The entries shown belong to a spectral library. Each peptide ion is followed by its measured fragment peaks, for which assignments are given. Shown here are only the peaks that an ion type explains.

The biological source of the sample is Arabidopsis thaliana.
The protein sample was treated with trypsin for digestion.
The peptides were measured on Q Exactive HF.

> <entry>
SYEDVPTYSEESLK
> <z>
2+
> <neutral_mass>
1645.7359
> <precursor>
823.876
m/z	Intensity	annotation
129.103	7	y1-H2O
136.076	13	immonium Y
223.108	55	a2
245.076	9	int. ED
251.103	35	b2
380.148	8	b3
408.141	6	int. YED
476.273	6	y4
477.160	6	b4-H2O
495.171	24	b4
527.260	4	y9++
566.244	7	a5
594.244	4	b5
605.312	4	y5
692.350	9	y6
707.291	5	int. PTYSEE
855.409	7	y7
956.455	7	y8
1035.499	7	y9-H2O
1053.503	100	y9
1152.575	7	y10
1267.607	9	y11
1396.648	6	y12
//
Assignment confidence: secure, 99%

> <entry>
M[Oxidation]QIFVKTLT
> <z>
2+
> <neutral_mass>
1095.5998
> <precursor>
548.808
m/z	Intensity	annotation
84.082	44	immonium K-NH3
86.097	87	immonium L/I
101.072	19	immonium Q
120.066	37	y1
212.103	32	b2-CH4SO
215.139	29	y2-H2O
228.172	24	int. VK
233.150	20	y2
259.074	34	b2-NH3
261.159	26	int. IF
276.101	100	b2
316.188	14	y3-H2O
325.186	27	b3-CH4SO
343.232	11	int. KTL
360.228	9	int. IFV
375.239	13	int. FVK
389.184	63	b3
432.734	9	b7++
462.295	44	y4
476.288	23	int. FVKT
516.807	11	precursor-CH4SO++
536.255	15	b4
561.362	23	y5
635.324	12	b5
708.435	30	y6
821.514	11	y7
864.463	13	b7
//
Assignment confidence: secure, 99%